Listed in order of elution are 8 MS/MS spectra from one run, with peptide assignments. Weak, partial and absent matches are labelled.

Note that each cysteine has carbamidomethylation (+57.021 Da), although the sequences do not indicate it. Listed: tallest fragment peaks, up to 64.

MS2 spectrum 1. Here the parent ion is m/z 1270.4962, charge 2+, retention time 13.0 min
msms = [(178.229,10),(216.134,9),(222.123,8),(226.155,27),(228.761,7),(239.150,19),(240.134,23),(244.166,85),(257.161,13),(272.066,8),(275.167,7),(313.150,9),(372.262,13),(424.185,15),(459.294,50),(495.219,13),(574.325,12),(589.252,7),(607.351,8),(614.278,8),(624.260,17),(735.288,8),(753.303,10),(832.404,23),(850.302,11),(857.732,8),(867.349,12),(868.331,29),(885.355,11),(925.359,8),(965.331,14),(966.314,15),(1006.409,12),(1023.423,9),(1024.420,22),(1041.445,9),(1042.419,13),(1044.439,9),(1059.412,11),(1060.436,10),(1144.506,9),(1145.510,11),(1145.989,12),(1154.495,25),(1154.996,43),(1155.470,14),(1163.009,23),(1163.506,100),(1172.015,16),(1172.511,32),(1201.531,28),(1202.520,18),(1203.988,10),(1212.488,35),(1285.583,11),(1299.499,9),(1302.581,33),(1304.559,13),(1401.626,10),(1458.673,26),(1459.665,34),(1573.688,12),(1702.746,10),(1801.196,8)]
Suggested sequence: QKS[Phospho]DAEEDGVTGS[Phospho]QDEEDSKPK selected as M+1, secure, 98%
Bonds covered: 7 of 21
Peak annotations: 226.16 = y2-H2O, 239.15 = b2-H2O, 240.13 = b2-NH3, 244.17 = y2, 257.16 = b2, 372.26 = y3, 459.29 = y4, 574.33 = y5, 832.40 = y7, 850.30 = b7-H2O, 885.36 = b8-H3PO4, 965.33 = b8-H2O, 966.31 = b8-NH3, 1041.45 = b10-H3PO4, 1144.51 = y10-H3PO4, 1145.51 = y10-H3PO4 iso1, 1201.53 = y11-H3PO4, 1299.50 = y11, 1302.58 = y12-H3PO4, 1401.63 = y13-H3PO4, 1458.67 = y14-H3PO4, 1459.67 = y14-H3PO4 iso1, 1573.69 = y15-H3PO4, 1702.75 = y16-H3PO4

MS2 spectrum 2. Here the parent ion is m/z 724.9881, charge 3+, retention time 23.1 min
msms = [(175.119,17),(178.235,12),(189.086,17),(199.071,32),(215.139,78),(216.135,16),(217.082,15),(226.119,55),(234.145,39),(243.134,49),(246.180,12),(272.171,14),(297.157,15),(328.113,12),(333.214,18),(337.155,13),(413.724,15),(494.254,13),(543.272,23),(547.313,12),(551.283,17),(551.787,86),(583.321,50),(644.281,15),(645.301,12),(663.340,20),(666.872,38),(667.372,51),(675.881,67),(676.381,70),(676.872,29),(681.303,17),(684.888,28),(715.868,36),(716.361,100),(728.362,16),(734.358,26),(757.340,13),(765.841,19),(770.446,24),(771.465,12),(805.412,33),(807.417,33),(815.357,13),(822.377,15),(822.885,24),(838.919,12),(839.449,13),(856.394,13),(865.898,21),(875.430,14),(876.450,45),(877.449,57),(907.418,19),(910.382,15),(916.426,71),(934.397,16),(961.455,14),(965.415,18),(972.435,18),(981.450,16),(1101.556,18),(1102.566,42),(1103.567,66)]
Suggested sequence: LETSLQDRDQGGS[Phospho]QEDVSK selected as M+1, uncertain, 50%
Peak annotations: 215.14 = a2, 216.14 = y2-H2O, 234.15 = y2, 243.13 = b2, 333.21 = y3, 765.84 = y14-H3PO4++, 822.38 = y15-H3PO4++, 822.89 = y15-H3PO4++ iso1, 865.90 = y16-H3PO4++, 916.43 = y17-H3PO4++, 965.42 = y17++

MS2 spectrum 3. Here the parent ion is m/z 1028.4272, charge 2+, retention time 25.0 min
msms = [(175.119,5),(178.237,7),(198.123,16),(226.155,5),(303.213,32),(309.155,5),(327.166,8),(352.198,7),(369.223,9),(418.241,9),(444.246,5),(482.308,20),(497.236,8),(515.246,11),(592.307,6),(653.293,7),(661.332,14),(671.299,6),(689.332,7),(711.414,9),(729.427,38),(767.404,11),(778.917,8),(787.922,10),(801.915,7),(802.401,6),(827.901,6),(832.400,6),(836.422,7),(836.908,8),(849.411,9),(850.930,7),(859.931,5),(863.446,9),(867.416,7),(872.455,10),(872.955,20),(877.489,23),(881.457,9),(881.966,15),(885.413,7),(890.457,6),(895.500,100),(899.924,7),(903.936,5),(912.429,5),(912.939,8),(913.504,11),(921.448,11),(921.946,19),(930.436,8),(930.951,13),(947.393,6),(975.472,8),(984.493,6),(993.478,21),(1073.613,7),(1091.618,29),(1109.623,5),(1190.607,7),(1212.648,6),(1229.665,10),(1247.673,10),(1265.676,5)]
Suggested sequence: T[Phospho]SSKESS[Phospho]PVPS[Phospho]PTLDRK, outside chance, 15%; else T[Phospho]SS[Phospho]KESSPVPS[Phospho]PTLDRK, outside chance, 10%; else TSS[Phospho]KESS[Phospho]PVPS[Phospho]PTLDRK, outside chance, 10%; else T[Phospho]SSKES[Phospho]SPVPS[Phospho]PTLDRK, outside chance, 10%
Same sequence; the site is what is uncertain.
Peak annotations (top candidate): 303.21 = y2, 418.24 = y3, 497.24 = y8++, 515.25 = b5-H3PO4, 711.41 = y6-H2O, 729.43 = y6, 895.50 = y8-H3PO4, 975.47 = y8-H2O, 993.48 = y8, 1091.62 = y10-H3PO4

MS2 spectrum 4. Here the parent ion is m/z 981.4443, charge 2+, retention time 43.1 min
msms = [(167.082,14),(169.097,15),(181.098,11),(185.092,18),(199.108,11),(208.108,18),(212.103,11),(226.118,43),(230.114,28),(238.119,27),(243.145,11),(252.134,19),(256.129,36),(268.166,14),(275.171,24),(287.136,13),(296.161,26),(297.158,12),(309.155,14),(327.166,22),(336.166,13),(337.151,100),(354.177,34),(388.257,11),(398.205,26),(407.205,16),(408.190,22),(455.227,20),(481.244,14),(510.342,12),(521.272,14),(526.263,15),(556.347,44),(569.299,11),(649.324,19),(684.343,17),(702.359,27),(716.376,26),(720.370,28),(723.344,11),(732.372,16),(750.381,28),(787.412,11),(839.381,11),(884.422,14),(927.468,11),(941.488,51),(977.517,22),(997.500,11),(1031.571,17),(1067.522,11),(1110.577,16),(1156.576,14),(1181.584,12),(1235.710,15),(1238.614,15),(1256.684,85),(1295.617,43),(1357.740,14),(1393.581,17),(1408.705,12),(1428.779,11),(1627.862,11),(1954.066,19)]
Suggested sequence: AEPSALGGGGGS[Phospho]PGACPALGAK, secure, 99%
Bonds covered: 7 of 21
Peak annotations: 226.12 = internal PGA, 238.12 = internal PSA-H2O, 256.13 = internal PSA, 275.17 = y3, 388.26 = y4, 556.35 = y6, 569.30 = b6, 716.38 = y7, 787.41 = y8, 941.49 = y10, 1067.52 = y12-H3PO4, 1181.58 = y14-H3PO4, 1295.62 = y16-H3PO4, 1393.58 = y16, 1408.71 = y17-H3PO4

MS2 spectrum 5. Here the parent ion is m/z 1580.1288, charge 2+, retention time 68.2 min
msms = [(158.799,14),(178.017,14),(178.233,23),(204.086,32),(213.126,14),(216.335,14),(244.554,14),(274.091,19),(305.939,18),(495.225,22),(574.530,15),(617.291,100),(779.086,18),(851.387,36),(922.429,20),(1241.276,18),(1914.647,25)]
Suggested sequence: ESQS[Phospho]VLIADGDGSEVS[Phospho]DEEEASFPSEER selected as M+1, outside chance, 20%; else ES[Phospho]QSVLIADGDGSEVS[Phospho]DEEEASFPSEER selected as M+1, outside chance, 15%; else ESQS[Phospho]VLIADGDGS[Phospho]EVSDEEEASFPSEER selected as M+1, outside chance, 5%; else ES[Phospho]QSVLIADGDGS[Phospho]EVSDEEEASFPSEER selected as M+1, outside chance, 5%
Same sequence; the site is what is uncertain.
Peak annotations (top candidate): 617.29 = y5, 851.39 = y7, 922.43 = y8

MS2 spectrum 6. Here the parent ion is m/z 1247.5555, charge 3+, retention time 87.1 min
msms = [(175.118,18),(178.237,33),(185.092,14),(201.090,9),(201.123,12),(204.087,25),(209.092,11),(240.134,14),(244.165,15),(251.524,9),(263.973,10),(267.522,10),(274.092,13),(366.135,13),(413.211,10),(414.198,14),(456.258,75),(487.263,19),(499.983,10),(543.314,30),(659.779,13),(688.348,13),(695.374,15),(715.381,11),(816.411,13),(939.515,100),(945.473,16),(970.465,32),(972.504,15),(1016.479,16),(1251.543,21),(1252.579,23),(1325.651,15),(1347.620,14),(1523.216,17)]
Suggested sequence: SIASSVQSEPCSGMVSGIISPSDLPDS[Phospho]PGQTMPPSR selected as M+2, outside chance, 15%; else SIASSVQSEPCSGMVSGIIS[Phospho]PSDLPDSPGQTMPPSR selected as M+2, outside chance, 15%; else SIASS[Phospho]VQSEPCSGMVSGIISPSDLPDSPGQTMPPSR selected as M+2, outside chance, 5%; else SIAS[Phospho]SVQ[Deamidated]SEPCSGMVSGIISPSDLPDSPGQTMPPSR selected as M+1, outside chance, 5%
Peak annotations (top candidate): 175.12 = y1, 201.12 = b2, 244.17 = a3, 456.26 = y4, 688.35 = y6, 816.41 = y7, 970.47 = y9

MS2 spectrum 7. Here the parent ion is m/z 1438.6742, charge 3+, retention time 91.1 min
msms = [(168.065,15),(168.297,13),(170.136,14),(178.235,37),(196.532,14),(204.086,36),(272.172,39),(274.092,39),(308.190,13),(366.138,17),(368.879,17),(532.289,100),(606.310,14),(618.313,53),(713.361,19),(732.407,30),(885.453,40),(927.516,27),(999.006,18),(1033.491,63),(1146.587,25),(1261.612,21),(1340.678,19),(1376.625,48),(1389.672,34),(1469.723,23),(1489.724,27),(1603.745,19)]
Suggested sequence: DSILHLHS[Phospho]PTQVDSGITDNGGGTLDVNIDDIGEDTVPYPR selected as M+1, uncertain, 60%; else DS[Phospho]ILHLHSPTQVDSGITDNGGGTLDVNIDDIGEDTVPYPR selected as M+1, outside chance, 20%; else DS[Phospho]ILHLHSPTQVDSGITDN[Deamidated]GGGTLDVNIDDIGEDTVPYPR, outside chance, 5%
Peak annotations (top candidate): 272.17 = y2, 532.29 = y4, 606.31 = b11-H3PO4++, 713.36 = b13-H3PO4++, 732.41 = y6, 885.45 = b8-H3PO4, 1033.49 = y9, 1146.59 = y10, 1261.61 = y11, 1376.63 = y12, 1489.72 = y13, 1603.75 = y14

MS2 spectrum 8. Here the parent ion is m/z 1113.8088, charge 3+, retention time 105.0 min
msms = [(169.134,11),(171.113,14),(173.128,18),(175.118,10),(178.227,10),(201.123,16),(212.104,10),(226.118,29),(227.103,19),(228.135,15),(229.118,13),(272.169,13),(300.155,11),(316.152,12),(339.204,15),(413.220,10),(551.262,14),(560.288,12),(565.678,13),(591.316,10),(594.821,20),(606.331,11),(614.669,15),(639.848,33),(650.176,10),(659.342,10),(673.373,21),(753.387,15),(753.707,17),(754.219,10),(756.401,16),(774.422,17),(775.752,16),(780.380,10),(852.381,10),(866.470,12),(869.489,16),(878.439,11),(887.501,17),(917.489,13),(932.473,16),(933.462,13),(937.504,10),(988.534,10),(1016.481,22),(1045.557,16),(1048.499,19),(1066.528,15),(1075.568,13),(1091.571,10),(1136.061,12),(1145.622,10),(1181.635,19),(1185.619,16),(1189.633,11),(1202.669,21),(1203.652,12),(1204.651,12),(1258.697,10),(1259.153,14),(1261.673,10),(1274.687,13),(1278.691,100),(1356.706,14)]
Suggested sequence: YDPDS[Phospho]GHDS[Phospho]GAEDAAVEALPPFAFLTIGMGK selected as M+1, uncertain, 60%
Peak annotations: 300.16 = internal AVE, 413.22 = internal PPFA, 560.29 = internal PPFAF, 591.32 = y11++, 606.33 = y6, 639.85 = y12++, 673.37 = internal PPFAFL, 753.71 = b13++, 775.75 = b15-H3PO4++, 866.47 = y8, 937.50 = y9, 1181.64 = y11, 1261.67 = y12-NH3, 1278.69 = y12

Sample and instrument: The sample comes from Mus musculus. Recorded for this sample: strain: C57; material: sensorimotor cortex homogenate; treatment: alpha-synuclein preformed fibrils; time: 3 months post-injection; extract: phosphopeptide enrichment (PolyMAC). For digestion, trypsin was used. Fragmentation: HCD; instrument: Orbitrap Fusion Lumos.